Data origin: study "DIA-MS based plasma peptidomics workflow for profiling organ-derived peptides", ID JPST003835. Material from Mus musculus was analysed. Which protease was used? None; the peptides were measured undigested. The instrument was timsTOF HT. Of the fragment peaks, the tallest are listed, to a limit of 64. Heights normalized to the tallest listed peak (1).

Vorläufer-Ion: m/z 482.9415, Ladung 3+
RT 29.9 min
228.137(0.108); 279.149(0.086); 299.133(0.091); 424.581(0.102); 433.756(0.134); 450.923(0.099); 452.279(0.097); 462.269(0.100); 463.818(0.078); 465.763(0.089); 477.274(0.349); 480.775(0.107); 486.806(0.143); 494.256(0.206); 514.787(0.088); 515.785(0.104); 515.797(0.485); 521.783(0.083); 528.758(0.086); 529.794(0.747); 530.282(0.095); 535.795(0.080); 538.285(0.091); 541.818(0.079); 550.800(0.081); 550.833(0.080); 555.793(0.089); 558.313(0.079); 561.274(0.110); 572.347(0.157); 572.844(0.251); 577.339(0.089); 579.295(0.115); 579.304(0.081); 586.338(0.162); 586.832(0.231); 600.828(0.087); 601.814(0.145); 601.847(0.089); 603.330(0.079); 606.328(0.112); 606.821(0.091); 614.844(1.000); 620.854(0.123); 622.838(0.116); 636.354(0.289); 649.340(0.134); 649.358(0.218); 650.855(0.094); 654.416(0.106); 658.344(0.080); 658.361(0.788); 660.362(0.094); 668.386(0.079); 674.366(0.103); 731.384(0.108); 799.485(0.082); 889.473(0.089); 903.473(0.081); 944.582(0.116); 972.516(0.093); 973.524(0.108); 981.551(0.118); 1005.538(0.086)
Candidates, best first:
1. FGAIKRADAEKQL (90%)
Modified residues: none
Molecular formula: C64H107N19O19
Precursor mass error: +2.5 ppm
Share of listed intensity explained: 25%
Bond coverage: 5 of 12
Precursor neutral mass: 1445.803 Da
Order taken from the database: F1-A3, K5-A9, K11-Q12
Marked peaks: 465.763 -> b9 2+, 477.274 -> prec-NH3 3+, 529.794 -> y9 2+, 530.282 -> b10 2+, 577.339 -> y10-H2O 2+, 586.338 -> y10 2+, 649.358 -> b12-H2O 2+, 658.361 -> b12 2+